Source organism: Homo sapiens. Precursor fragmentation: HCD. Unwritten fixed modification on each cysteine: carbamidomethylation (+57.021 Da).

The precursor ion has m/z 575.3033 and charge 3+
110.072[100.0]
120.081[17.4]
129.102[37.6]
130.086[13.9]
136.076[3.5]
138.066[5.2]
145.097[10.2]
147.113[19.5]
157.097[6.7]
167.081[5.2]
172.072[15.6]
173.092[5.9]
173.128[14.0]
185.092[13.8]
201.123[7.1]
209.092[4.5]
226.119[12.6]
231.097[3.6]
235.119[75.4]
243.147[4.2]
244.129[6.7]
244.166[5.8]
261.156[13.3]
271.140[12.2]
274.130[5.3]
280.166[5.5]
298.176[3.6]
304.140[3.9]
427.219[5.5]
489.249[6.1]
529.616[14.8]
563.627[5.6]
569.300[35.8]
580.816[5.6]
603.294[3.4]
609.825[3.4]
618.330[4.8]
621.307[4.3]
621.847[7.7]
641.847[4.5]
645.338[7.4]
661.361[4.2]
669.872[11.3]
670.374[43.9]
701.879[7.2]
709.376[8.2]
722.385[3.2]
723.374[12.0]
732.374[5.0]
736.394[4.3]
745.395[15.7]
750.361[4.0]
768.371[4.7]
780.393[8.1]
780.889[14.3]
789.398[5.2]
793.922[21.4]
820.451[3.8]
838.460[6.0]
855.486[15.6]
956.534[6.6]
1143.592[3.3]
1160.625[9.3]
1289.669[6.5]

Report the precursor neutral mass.
Computed: 1722.888 Da. Method: (m/z − 1.00728) × 3.

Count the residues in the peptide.
It contains 15 residues.

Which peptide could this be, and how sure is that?
HPSIEGFTPRLPMNK [near certain]

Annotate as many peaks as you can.
110.072 imm(H), 120.081 imm(F), 129.102 y1-H2O, 130.086 y1-NH3, 147.113 y1, 157.097 PS-CO internal, 167.081 PS-H2O internal, 173.128 SI-CO internal, 185.092 PS internal, 201.123 SI internal, 235.119 b2, 243.147 y2-H2O, 244.129 y2-NH3, 261.156 y2, 280.166 PSI-H2O internal, 298.176 PSI internal, 304.140 b3-H2O, 427.219 PSIE internal, 489.249 y4, 529.616 y14+++, 569.300 prec-H2O+++, 580.816 y10++, 603.294 b6-H2O, 618.330 b11++, 645.338 y11++, 701.879 y12++, 709.376 PRLPMN internal, 723.374 b13-H2O++, 732.374 b13++, 736.394 y13-H2O++, 745.395 y13++, 750.361 b7-H2O, 768.371 b7, 780.393 b14-H2O++, 780.889 b14-NH3++, 789.398 b14++, 793.922 y14++, 838.460 y7-NH3, 855.486 y7, 956.534 y8, 1143.592 y10-NH3, 1160.625 y10, 1289.669 y11